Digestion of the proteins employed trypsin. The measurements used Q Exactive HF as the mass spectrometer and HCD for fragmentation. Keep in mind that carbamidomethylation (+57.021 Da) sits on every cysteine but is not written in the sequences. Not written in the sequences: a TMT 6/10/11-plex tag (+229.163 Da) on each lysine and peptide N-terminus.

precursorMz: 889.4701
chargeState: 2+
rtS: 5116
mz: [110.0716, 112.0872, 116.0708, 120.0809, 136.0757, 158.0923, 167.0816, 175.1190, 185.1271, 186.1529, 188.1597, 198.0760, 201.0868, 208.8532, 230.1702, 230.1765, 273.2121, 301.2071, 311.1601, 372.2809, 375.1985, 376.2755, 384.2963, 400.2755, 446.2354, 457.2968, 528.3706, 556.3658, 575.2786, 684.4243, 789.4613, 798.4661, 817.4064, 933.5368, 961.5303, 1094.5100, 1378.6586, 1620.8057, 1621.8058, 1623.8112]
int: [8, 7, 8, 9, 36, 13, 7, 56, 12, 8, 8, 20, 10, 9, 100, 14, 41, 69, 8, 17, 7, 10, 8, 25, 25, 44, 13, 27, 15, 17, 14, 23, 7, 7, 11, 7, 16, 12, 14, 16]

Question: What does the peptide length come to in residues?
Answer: It contains 14 residues.

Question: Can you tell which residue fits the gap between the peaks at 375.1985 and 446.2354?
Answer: The step is 71.0369; alanine (A) has residue mass 71.0371 and matches it.

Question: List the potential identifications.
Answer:
1) AVGVQNYLEEAAER [high, 99%]

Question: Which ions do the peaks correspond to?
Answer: 175.1190 y1+ | 375.1985 y3+ | 446.2354 y4+ | 575.2786 y5+ | 817.4064 y7+ | 1094.5100 y9+ | 1378.6586 y12+ | 301.2071 b1+ | 400.2755 b2+ | 457.2968 b3+ | 556.3658 b4+ | 684.4243 b5+ | 798.4661 b6+ | 961.5303 b7+ | 158.0923 y1-NH3+ | 273.2121 a1+ | 372.2809 a2+ | 528.3706 a4+ | 933.5368 a7+ | 201.0868 internal-EA | 112.0872 immonium R-NH3 | 136.0757 immonium Y | 230.1702 cleaved tag

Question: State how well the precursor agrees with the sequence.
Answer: The theoretical value, m/z 889.4677, yields a relative error of +2.7 ppm.

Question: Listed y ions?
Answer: y1, y3, y4, y5, y7, y9 and y12.